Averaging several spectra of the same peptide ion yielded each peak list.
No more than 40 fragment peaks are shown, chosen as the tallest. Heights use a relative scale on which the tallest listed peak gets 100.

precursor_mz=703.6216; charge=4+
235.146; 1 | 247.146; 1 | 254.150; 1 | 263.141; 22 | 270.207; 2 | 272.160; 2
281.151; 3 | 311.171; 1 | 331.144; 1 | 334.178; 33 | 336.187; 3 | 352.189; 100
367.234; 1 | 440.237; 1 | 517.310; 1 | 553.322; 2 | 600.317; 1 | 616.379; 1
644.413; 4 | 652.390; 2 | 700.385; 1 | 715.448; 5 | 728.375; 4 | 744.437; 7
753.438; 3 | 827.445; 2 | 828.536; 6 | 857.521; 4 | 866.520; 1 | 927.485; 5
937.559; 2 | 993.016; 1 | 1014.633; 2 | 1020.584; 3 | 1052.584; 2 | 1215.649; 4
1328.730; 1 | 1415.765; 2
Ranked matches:
  C[Carbamidomethyl]GIVGIAGVMPVNQSIYDALTVLQHR (strong, 90%)
Molecular formula: C123H203N35O36S2
Theoretical neutral mass: 2810.4571 Da
Explained intensity: 13%
Cleavages seen: 14 of 25
Organism: Escherichia coli
Order taken from the database: C1-I3, V4-I6, A7-G8, M10-Q14, Q24-R26
Fragment assignments: {"331.144": "b3", "440.237": "y3", "553.322": "y4", "600.317": "b6", "652.390": "y5", "700.385": "a8", "728.375": "b8", "753.438": "y6", "827.445": "b9", "866.520": "y7", "937.559": "y8", "993.016": "y17++", "1052.584": "y9", "1215.649": "y10", "1328.730": "y11", "1415.765": "y12"}

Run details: Organism of origin: Escherichia coli. Frag. method: HCD.